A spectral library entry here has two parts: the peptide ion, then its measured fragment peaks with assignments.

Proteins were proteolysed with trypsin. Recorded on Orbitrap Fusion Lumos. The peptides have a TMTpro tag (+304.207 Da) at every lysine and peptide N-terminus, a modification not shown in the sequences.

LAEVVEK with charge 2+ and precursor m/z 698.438
110.0710; 86
209.1029; 10
221.0839; 8
225.0431; 12
226.8248; 36
230.1699; 25
233.1790; 15
239.0943; 15
267.1083; 11
299.0615; 8
305.2138; 31 [whole tag]
338.1447; 10
345.7095; 8
346.2101; 12
388.2881; 13
390.3035; 19 [a1]
395.2429; 8
395.7444; 9
396.2462; 9
406.2632; 8
418.2977; 57 [b1]
451.3193; 80 [y1]
489.3349; 26 [b2]
528.7946; 51
529.2958; 58
564.3126; 30
564.4016; 27
564.8142; 47
580.3624; 42 [y2]
591.3405; 47
600.3322; 30
618.3777; 70 [b3]
635.8513; 23
679.4301; 63 [y3]
690.4086; 48
691.4126; 51
717.4458; 59 [b4]
750.4672; 12
751.4680; 19
764.9050; 9
778.4976; 25 [y4]
789.4777; 23
790.4821; 34
816.5128; 36 [b5]
821.5129; 11
822.5086; 18
892.5397; 12
893.5389; 14
894.5463; 14
907.5414; 18 [y5]
918.5206; 45
919.5219; 77
945.5564; 31 [b6]
963.5699; 14
964.5803; 20
978.5775; 42 [y6]
1036.6145; 10
1091.6559; 12
1163.6929; 13
1166.7072; 13
1234.7344; 74
1235.7305; 100
1238.7396; 80
1240.7513; 44
Match confidence: near certain, 98%

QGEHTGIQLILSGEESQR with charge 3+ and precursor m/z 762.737
110.0713; 12 [H immonium]
225.6536; 6
226.8159; 100
226.8320; 41
254.7063; 6
364.7036; 10
378.7017; 24 [b4 2+]
382.6797; 6
387.1986; 8
388.3551; 7
390.2092; 8 [y3]
406.2242; 8
407.2119; 11
420.2212; 8 [b5-H2O 2+]
429.2250; 17 [b5 2+]
448.7298; 28 [b6-H2O 2+]
451.3191; 12
457.7355; 34 [b6 2+]
491.2753; 12
500.2798; 17
514.2783; 27 [b7 2+]
518.3253; 10
522.7913; 13
564.3075; 8
578.3071; 57 [b8 2+]
619.3385; 15 [b3]
634.8472; 19 [b9 2+]
691.8939; 8
705.3182; 14 [y6]
735.4515; 13
745.2908; 7
756.3922; 8 [b4]
792.3427; 29 [y7]
905.4290; 36 [y8]
1018.5162; 25 [y9]
1131.5994; 14 [y10]
1156.0596; 8
1259.6602; 14 [y11]
1429.7695; 12 [y13]
1821.0959; 7
2236.9956; 7
Match confidence: near certain, 99%